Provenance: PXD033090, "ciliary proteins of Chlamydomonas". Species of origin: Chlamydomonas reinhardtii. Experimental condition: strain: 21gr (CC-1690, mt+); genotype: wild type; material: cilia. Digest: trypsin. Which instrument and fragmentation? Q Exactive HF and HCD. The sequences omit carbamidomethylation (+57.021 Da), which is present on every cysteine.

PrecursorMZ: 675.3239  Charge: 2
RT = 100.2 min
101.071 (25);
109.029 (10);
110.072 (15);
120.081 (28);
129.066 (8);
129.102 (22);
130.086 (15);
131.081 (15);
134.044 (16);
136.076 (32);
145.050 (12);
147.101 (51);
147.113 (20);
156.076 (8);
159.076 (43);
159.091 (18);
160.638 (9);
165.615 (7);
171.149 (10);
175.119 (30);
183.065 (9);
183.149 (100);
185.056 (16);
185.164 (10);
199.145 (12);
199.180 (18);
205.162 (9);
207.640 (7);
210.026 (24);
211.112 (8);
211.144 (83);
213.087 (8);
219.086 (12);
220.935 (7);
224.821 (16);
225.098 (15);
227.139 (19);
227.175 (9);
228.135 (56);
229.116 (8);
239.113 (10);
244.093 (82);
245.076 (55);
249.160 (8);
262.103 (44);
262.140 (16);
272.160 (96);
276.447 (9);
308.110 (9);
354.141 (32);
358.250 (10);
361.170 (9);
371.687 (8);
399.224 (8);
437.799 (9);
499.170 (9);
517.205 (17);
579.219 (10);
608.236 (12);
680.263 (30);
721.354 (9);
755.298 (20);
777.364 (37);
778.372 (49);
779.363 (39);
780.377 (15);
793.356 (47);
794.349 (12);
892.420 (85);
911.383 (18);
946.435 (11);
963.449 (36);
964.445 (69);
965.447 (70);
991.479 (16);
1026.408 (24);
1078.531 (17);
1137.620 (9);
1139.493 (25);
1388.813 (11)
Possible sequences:
  PLIDGVFCADDK: 99%
Mods: only the fixed ones
Mass error: -0.0 ppm
Bonds covered: 7 of 11
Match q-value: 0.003
Residues the ladder does not order: P1-L2, G5-V6, C8-D10
Fragment matches: 147.11 -> y1; 262.14 -> y2; 608.24 -> y5; 755.30 -> y6; 911.38 -> y8; 1026.41 -> y9; 1139.49 -> y10; 211.14 -> b2; 129.10 -> y1-H2O; 130.09 -> y1-NH3; 183.15 -> a2; 120.08 -> immonium F